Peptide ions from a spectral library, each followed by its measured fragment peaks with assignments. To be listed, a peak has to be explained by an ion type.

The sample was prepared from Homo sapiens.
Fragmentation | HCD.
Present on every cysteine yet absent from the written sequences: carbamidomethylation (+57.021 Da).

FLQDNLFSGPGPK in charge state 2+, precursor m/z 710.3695
120.081(0.57)(immonium F) 129.103(0.03)(y1-H2O) 130.087(0.02)(y1-NH3) 147.113(0.02)(y1) 216.098(0.02)(internal-QD-CO) 226.156(0.02)(y2-H2O)
230.078(0.03)(internal-DN) 233.166(0.93)(a2) 242.151(0.11)(internal-LQ) 244.094(0.16)(internal-QD) 244.166(0.08)(y2) 261.161(0.25)(b2)
301.189(0.04)(y3) 343.162(0.03)(internal-DNL) 357.179(0.06)(internal-LQD) 358.138(0.08)(internal-QDN) 389.220(0.09)(b3) 398.242(0.29)(y4)
455.263(0.43)(y5) 471.220(0.03)(internal-LQDN) 504.246(0.07)(b4) 542.296(0.78)(y6) 571.289(0.43)(y11-H2O++) 601.263(0.12)(b5-NH3)
618.291(0.03)(b5) 671.353(0.03)(y7-H2O) 689.365(1.00)(y7) 701.862(0.03)(parent-NH3++) 731.372(0.03)(b6) 802.450(0.33)(y8)
899.463(0.02)(y9-NH3) 916.491(0.43)(y9) 1014.500(0.07)(y10-NH3) 1031.520(0.80)(y10) 1141.573(0.11)(y11-H2O) 1142.558(0.33)(y11-NH3)
1159.578(0.57)(y11)
Probability correct: 99%

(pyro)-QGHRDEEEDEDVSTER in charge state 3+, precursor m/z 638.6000
110.072(0.04)(immonium H) 175.120(0.13)(y1) 187.109(0.04)(internal-VS) 227.068(0.05)(internal-DE-H2O) 245.079(0.13)(internal-DE) 289.129(0.06)(b5++)
304.163(0.03)(y2) 306.121(0.05)(b3) 353.652(0.23)(b6++) 360.108(0.04)(internal-DED) 405.211(0.19)(y3) 418.173(0.39)(b7++)
462.224(0.06)(b4) 473.691(0.10)(b8-H2O++) 482.696(0.44)(b8++) 492.245(1.00)(y4) 531.204(0.17)(b9-H2O++) 540.209(0.83)(b9++)
577.251(0.11)(b5) 591.314(0.42)(y5) 595.725(0.03)(b10-H2O++) 604.728(0.26)(b10++) 632.601(0.11)(parent-H2O+++) 653.240(0.15)(b11-H2O++)
662.245(0.58)(b11++) 706.345(0.65)(y6) 817.375(0.06)(y7-H2O) 950.420(0.18)(y8) 964.385(0.17)(b8) 1061.452(0.04)(y9-H2O)
1079.415(0.19)(b9) 1208.468(0.04)(b10) 1323.476(0.17)(b11)
Probability correct: 99%

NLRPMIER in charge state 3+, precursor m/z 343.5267
112.088(0.10)(immonium R-NH3) 129.112(0.04)(immonium R) 157.109(0.09)(y1-H2O) 158.092(0.14)(y1-NH3) 175.119(1.00)(y1) 200.139(0.15)(a2)
211.107(0.03)(b2-NH3) 286.152(0.17)(y2-H2O) 287.135(0.12)(y2-NH3) 304.162(0.74)(y2) 323.171(0.21)(y5++) 367.208(0.09)(b3-NH3)
384.234(0.03)(b3) 392.710(0.10)(y6-NH3++) 401.224(0.40)(y6++) 417.245(0.91)(y3) 457.766(0.21)(y7++) 548.287(0.31)(y4)
628.317(0.03)(y5-NH3) 645.340(0.34)(y5)
Probability correct: 99%